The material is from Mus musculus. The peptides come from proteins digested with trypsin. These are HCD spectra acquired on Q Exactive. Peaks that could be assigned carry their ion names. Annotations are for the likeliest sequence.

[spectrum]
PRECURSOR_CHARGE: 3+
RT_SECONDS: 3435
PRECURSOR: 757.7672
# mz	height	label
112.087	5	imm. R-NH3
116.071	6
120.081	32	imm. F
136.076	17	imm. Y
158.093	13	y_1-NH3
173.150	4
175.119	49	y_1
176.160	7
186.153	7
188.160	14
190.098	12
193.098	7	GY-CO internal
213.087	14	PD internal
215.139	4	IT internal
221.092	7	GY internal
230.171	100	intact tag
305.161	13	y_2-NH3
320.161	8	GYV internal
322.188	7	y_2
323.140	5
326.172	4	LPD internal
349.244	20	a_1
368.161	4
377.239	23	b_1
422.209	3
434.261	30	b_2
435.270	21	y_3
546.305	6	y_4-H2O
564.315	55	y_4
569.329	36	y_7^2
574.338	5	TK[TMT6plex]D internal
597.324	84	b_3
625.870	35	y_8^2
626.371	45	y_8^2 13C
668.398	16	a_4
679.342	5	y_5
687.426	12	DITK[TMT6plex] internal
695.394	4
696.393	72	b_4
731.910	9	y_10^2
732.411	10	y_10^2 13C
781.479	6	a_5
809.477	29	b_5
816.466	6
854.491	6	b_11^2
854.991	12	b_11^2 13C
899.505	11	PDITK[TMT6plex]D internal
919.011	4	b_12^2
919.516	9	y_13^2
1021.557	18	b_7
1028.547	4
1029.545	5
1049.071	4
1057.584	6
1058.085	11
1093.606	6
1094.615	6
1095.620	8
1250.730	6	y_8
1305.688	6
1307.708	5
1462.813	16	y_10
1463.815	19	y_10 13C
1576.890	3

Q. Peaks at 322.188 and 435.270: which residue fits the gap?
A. The match is leucine or isoleucine (L/I): gap 113.082, residue mass 113.084.

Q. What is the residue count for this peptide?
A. A total of 15 residues.

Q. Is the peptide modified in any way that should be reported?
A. Yes, as follows: a TMT 6/10/11-plex tag on the N-terminus and a TMT 6/10/11-plex tag on K10.

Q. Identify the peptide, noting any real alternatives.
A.
  [TMT6plex]-FGYVLPDITK[TMT6plex]DELFR	0.99

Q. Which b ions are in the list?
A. b1, b2, b3, b4, b5, b7, b11 and b12.

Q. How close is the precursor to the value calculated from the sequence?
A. Calculated m/z 757.7645 implies an error of +3.6 ppm.

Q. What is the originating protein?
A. Large ribosomal subunit protein uL15m (Mrpl15, Q9CPR5), residues 239 to 253.